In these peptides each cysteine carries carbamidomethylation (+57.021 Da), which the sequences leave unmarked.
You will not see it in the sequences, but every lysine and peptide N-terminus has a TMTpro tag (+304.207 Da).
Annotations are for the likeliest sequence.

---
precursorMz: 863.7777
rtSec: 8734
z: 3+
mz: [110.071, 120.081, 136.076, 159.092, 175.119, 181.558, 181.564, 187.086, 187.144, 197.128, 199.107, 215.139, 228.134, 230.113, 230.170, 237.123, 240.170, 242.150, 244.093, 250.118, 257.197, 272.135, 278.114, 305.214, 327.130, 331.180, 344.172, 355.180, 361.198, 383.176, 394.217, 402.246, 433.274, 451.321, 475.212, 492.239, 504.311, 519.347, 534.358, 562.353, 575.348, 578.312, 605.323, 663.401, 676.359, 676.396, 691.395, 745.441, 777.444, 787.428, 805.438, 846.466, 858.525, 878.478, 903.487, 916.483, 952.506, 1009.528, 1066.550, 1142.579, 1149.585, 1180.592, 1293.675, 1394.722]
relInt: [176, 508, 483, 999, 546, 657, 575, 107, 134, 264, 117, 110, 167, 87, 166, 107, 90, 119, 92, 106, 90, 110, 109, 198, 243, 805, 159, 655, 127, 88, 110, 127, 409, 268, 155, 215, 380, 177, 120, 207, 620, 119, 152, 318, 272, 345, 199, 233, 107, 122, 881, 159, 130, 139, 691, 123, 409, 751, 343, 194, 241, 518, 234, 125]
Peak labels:
175.12,y1 +R
361.20,y2 +W
492.24,y3 +M
605.32,y4 +L
676.36,y5 +A
846.47,y7 +GI
903.49,y8 +G
1066.55,y9 +Y
1180.59,y10 +N
1293.68,y11 +L
1394.72,y12 +T
433.27,b1 +Q
504.31,b2 +A
575.35,b3 +A
676.40,b4 +T
805.44,b5 +E
952.51,b6 +F
1009.53,b7 +G
344.17,y2-NH3
475.21,y3-NH3
787.43,b5-H2O
777.44,a5
187.14,internal TL-CO
197.13,internal TL-H2O
215.14,internal TL
228.13,internal LN
242.15,internal GIA
250.12,internal NY-CO
278.11,internal NY
120.08,imm F
136.08,imm Y
159.09,imm W
305.21,intact tag
Putative peptide: QAATEFGWTLNYGGIALMWR 99%
Chemical formula: C114[13C]7H178N28[15N]2O31S
Monoisotopic mass: 2588.3171 Da
Precursor error: -2.2 ppm
Intensity explained: 61%
Cleavages seen: 18 of 19
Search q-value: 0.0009
Organism: Homo sapiens
Order not fixed by the main ion series: G14-I15

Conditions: The sample analysed here came from Homo sapiens. The proteins underwent trypsin digestion. Which instrument and fragmentation? Orbitrap Eclipse and HCD.